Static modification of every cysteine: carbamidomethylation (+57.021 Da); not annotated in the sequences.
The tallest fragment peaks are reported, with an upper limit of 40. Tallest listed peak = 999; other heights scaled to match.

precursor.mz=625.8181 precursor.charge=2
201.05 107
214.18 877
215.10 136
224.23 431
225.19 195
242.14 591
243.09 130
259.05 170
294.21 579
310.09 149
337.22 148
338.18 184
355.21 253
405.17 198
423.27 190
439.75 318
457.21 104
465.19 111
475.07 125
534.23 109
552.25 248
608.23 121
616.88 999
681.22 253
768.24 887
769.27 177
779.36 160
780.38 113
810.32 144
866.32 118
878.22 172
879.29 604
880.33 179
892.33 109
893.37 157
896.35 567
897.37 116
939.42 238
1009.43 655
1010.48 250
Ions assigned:
a2 214.18
b2 242.14
y2 294.21
b3-H2O 337.22
b3-NH3 338.18
b3 355.21
y3-H2O 405.17
y3 423.27
b4-H2O 465.19
y4-H2O 534.23
y4 552.25
prec-H2O 2+ 616.88
y5 681.22
y6 768.24
y6 isotope 769.27
b7-H2O 810.32
y7 896.35
y7 isotope 897.37
b8-H2O 939.42
y8 1009.43
y8 isotope 1010.48
Candidate sequences:
1. QLIQSEEEFK [0.99]
Modifications: none
Calculated mass: 1249.6190 Da
Precursor mass error: +2.1 ppm
Share of listed intensity explained: 68%
Backbone bonds with an ion: 7 of 9
Species: Bacillus subtilis
Residues the ladder does not order: Q1-L2, F9-K10

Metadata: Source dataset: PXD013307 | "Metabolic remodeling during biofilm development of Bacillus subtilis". Derived from Bacillus subtilis subsp. subtilis NCIB 3610 = ATCC 6051 = DSM 10. Recorded for this sample: strain: NCIB 3610; material: pellicle biofilm cells; time: 28 h. Digestion was done with trypsin. Peptides were fragmented with HCD. Fragment tolerance: 0.5 m/z.